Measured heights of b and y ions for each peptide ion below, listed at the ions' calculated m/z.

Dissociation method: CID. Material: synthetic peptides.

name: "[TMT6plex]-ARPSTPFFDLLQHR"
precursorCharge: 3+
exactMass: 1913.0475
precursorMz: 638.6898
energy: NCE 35
Mz: [229.158, 277.684, 301.207, 312.178, 333.706, 371.724, 420.250, 440.236, 457.308, 464.754, 493.785, 538.288, 553.320, 554.361, 567.319, 586.814, 624.832, 666.405, 680.854, 681.374, 737.916, 742.441, 781.432, 801.946, 807.431, 839.494, 870.475, 928.500, 986.562, 1075.568, 1172.621, 1248.657, 1273.669, 1602.884]
abundance: [2, 1, 2, 4, 2, 5, 2, 11, 2, 3, 10, 4, 16, 6, 10, 11, 100, 40, 1, 13, 14, 3, 11, 26, 2, 1, 11, 6, 4, 1, 6, 2, 1, 2]
assignment: ["b2²⁺", "b3²⁺", "b1", "y2", "y5²⁺", "b5²⁺", "b6²⁺", "y3", "b2", "y7²⁺", "b7²⁺", "y8²⁺", "y4", "b3", "b8²⁺", "y9²⁺", "b9²⁺", "y5", "y11²⁺", "b10²⁺", "b11²⁺", "b5", "y6", "b12²⁺", "y13²⁺", "b6", "b13²⁺", "y7", "b7", "y8", "y9", "b9", "y10", "b12"]

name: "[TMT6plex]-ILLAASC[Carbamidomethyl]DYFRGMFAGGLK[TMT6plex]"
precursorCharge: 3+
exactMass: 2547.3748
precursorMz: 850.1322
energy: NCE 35
Mz: [337.724, 343.254, 376.276, 411.258, 456.338, 476.778, 489.360, 505.289, 546.381, 569.422, 583.339, 603.403, 640.460, 656.873, 674.440, 711.497, 738.405, 770.413, 795.919, 798.529, 821.508, 864.444, 875.934, 919.450, 937.978, 952.549, 954.969, 958.559, 973.497, 990.487, 1002.008, 1009.570, 1030.518, 1047.029, 1073.586, 1087.060, 1103.571, 1165.671, 1236.650, 1312.740, 1383.718, 1475.803]
abundance: [1, 28, 30, 2, 27, 5, 7, 2, 9, 31, 6, 22, 21, 4, 15, 23, 71, 25, 6, 22, 30, 6, 6, 26, 9, 4, 37, 3, 10, 54, 4, 16, 12, 49, 42, 22, 100, 1, 5, 2, 3, 2]
assignment: ["y5²⁺", "b1", "y1", "y6²⁺", "b2", "y7²⁺", "y2", "y8²⁺", "y3", "b3", "y9²⁺", "y4", "b4", "y10²⁺", "y5", "b5", "y11²⁺", "b11²⁺", "y12²⁺", "b6", "y6", "b13²⁺", "y13²⁺", "y14²⁺", "b14²⁺", "y7", "y15²⁺", "b7", "b15²⁺", "y16²⁺", "b16²⁺", "y8", "b17²⁺", "y17²⁺", "b8", "b18²⁺", "y18²⁺", "y9", "b9", "y10", "b10", "y11"]

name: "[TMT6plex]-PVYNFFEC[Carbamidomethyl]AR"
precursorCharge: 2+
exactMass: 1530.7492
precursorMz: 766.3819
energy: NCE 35
Mz: [246.156, 327.223, 406.187, 415.187, 426.291, 472.208, 535.229, 553.740, 589.355, 603.274, 682.298, 703.398, 829.366, 850.466, 943.409, 997.534, 1106.472, 1126.577, 1205.541, 1286.608, 1357.645]
abundance: [2, 2, 46, 5, 51, 7, 14, 10, 44, 7, 24, 65, 41, 82, 58, 42, 100, 91, 27, 24, 33]
assignment: ["y2", "b1", "y3", "y6²⁺", "b2", "y7²⁺", "y4", "y8²⁺", "b3", "y9²⁺", "y5", "b4", "y6", "b5", "y7", "b6", "y8", "b7", "y9", "b8", "b9"]

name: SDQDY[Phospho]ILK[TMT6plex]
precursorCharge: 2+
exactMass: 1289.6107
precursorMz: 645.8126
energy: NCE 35
Mz: [331.125, 376.276, 446.152, 480.754, 489.360, 544.783, 602.444, 689.181, 802.266, 845.474, 915.350, 960.500]
abundance: [4, 100, 9, 2, 61, 28, 34, 22, 30, 13, 48, 16]
assignment: ["b3", "y1", "b4", "y5²⁺", "y2", "y6²⁺", "y3", "b5", "b6", "y4", "b7", "y5"]